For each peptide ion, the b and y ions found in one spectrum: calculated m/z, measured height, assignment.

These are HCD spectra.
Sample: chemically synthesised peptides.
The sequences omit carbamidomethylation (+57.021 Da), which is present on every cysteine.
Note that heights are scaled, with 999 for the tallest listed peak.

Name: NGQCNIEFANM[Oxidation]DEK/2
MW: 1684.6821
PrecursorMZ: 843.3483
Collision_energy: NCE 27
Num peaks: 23
147.113 60 y1
172.072 60 b2
276.155 80 y2
300.130 370 b3
391.182 70 y3
460.161 150 b4
538.218 110 y4
574.204 60 b5
652.261 340 y5
687.288 170 b6
693.787 50 y11 2+
723.298 350 y6
757.816 30 y12 2+
786.327 50 y13 2+
816.331 60 b7
870.366 589 y7
963.399 50 b8
999.409 999 y8
1034.436 50 b9
1112.493 260 y9
1226.536 310 y10
1386.566 420 y11
1410.541 30 b12

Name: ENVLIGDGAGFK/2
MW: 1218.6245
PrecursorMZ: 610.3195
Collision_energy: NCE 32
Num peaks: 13
147.113 30 y1
244.093 579 b2
294.181 50 y2
343.161 390 b3
351.203 130 y3
422.240 30 y4
456.245 100 b4
479.261 260 y5
594.288 80 y6
651.310 999 y7
764.394 739 y8
877.478 549 y9
976.546 140 y10

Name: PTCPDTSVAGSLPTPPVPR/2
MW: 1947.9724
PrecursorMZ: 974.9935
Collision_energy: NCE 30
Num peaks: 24
175.119 40 y1
199.108 60 b2
272.172 290 y2
359.138 549 b3
565.346 769 y5
571.218 180 b5
672.266 60 b6
759.298 50 b7
763.446 939 y7
795.928 110 y16 2+
858.366 120 b8
875.943 210 y17 2+
926.467 30 y18 2+
929.403 110 b9
963.562 180 y9
1020.584 699 y10
1091.621 999 y11
1186.541 100 b12
1190.689 310 y12
1277.721 430 y13
1378.769 220 y14
1384.641 40 b14
1493.796 50 y15
1590.849 779 y16

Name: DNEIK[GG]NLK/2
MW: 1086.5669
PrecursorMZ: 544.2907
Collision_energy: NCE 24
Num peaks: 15
147.113 260 y1
230.077 599 b2
260.197 120 y2
359.120 819 b3
365.235 30 y5 2+
374.240 470 y3
429.756 110 y6 2+
472.204 180 b4
486.777 280 y7 2+
616.378 999 y4
714.342 90 b5
729.462 719 y5
828.385 40 b6
858.504 500 y6
941.469 90 b7

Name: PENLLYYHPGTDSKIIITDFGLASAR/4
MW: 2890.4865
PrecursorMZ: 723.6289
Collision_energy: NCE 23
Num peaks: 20
227.103 40 b2
341.146 10 b3
404.225 20 y4
454.230 10 b4
515.753 20 b8 2+
574.331 40 y6
614.653 20 b16 3+
621.339 20 y18 3+
652.347 20 b17 3+
686.030 10 b18 3+
721.399 30 y7
724.372 999 b19 3+
773.395 10 b20 3+
808.391 20 b14 2+
813.429 20 y22 3+
836.426 30 y8
889.138 20 y24 3+
931.505 60 y18 2+
937.474 50 y9
1050.558 30 y10

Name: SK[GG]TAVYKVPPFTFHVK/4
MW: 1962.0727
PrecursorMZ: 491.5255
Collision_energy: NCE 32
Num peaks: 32
147.113 340 y1
192.124 30 y3 2+
246.181 150 y2
265.658 60 y4 2+
316.182 90 y5 2+
324.848 60 y8 3+
330.177 150 b2
383.240 320 y3
431.225 130 b3
438.242 240 y7 2+
446.748 70 b7 2+
486.769 789 y8 2+
496.282 719 b8 2+
502.262 120 b4
530.309 440 y4
536.303 80 y9 2+
544.809 460 b9 2+
545.308 300 y14 3+
593.335 80 b10 2+
601.330 220 b5
631.356 999 y5
666.869 100 b11 2+
681.882 60 y11 2+
717.393 50 b12 2+
731.416 80 y12 2+
764.394 170 b6
778.425 320 y6
875.477 340 y7
892.489 80 b7
972.530 480 y8
991.557 50 b8
1071.599 70 y9

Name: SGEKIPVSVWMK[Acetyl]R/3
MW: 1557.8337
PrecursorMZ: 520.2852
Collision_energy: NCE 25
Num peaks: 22
175.119 30 y1
238.636 20 y3 2+
306.671 180 b6 2+
331.676 340 y4 2+
345.224 110 y2
381.210 110 y5 2+
399.721 70 b8 2+
402.198 30 b4
424.726 40 y6 2+
449.256 30 b9 2+
476.265 430 y3
515.282 180 b5
542.295 30 b10 2+
612.335 50 b6
662.344 999 y4
707.897 20 y11 2+
711.404 170 b7
761.413 130 y5
798.436 310 b8
848.445 250 y6
897.504 320 b9
1083.583 30 b10

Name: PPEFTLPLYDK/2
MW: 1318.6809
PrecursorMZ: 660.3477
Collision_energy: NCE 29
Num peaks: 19
147.113 260 y1
195.113 70 b2
262.140 330 y2
324.155 80 b3
425.203 240 y3
471.224 90 b4
572.271 60 b5
611.821 999 y10 2+
635.340 430 y5
685.356 350 b6
748.424 100 y6
782.408 20 b7
849.472 190 y7
895.492 280 b8
996.540 360 y8
1058.556 100 b9
1125.583 160 y9
1173.583 210 b10
1222.635 360 y10

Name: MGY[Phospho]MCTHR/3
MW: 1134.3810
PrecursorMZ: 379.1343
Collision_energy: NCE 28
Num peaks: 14
156.593 70 y2 2+
175.119 589 y1
189.069 70 b2
207.116 40 y3 2+
287.132 80 y4 2+
312.178 569 y2
352.652 250 y5 2+
413.226 649 y3
432.099 470 b3
474.167 220 y6 2+
502.678 589 y7 2+
563.139 50 b4
573.256 999 y4
704.297 719 y5

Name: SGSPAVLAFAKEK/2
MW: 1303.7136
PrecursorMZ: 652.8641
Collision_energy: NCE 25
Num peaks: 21
147.113 80 y1
232.093 50 b3
276.155 70 y2
329.146 10 b4
400.183 90 b5
475.287 70 y4
499.251 140 b6
537.321 999 y10 2+
580.837 180 y11 2+
609.348 50 y12 2+
612.335 70 b7
622.356 140 y5
683.372 50 b8
693.393 210 y6
806.477 300 y7
830.441 40 b9
901.478 20 b10
905.545 140 y8
976.583 70 y9
1073.635 170 y10
1158.615 20 b12

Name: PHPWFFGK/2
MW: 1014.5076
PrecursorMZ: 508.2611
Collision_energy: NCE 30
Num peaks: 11
147.113 30 y1
204.134 70 y2
235.119 999 b2
351.203 120 y3
391.205 40 y6 2+
459.735 130 y7 2+
498.271 170 y4
665.319 10 b5
684.350 60 y5
781.403 899 y6
918.462 10 y7